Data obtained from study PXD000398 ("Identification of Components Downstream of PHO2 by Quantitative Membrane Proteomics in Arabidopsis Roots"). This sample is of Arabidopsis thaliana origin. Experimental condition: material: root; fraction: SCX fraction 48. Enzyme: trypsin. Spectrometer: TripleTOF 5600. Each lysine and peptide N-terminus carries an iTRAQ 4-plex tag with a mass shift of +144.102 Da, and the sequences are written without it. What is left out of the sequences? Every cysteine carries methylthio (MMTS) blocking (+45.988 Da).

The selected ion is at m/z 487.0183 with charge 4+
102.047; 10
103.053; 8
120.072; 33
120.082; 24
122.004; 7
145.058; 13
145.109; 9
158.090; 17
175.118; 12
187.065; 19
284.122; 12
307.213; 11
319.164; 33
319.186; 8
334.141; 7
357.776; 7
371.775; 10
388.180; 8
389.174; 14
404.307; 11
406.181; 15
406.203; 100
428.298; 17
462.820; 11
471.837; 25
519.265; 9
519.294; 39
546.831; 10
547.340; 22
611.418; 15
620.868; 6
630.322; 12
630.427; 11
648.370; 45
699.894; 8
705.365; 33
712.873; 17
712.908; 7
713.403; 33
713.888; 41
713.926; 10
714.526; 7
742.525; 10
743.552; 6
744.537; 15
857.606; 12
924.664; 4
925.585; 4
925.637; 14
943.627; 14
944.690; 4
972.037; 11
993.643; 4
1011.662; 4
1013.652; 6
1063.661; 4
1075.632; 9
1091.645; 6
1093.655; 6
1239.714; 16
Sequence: KITLISCFGEISGSR [90%]
Modifications: only the fixed ones; Molecular formula: C79[13C]6H145N21[15N]2O24S2; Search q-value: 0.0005; Measured neutral mass: 1944.044 Da
Fragment annotation:
120.082 F immonium
145.109 whole tag
158.090 y1-NH3
175.118 y1
307.213 b3-H2O(2+)
334.141 internal FGE
389.174 y4-NH3
406.203 y4
519.294 y5
630.322 y6-H2O
705.365 y7
713.888 b10(2+)
857.606 b5
1075.632 b7-H2O
1093.655 b7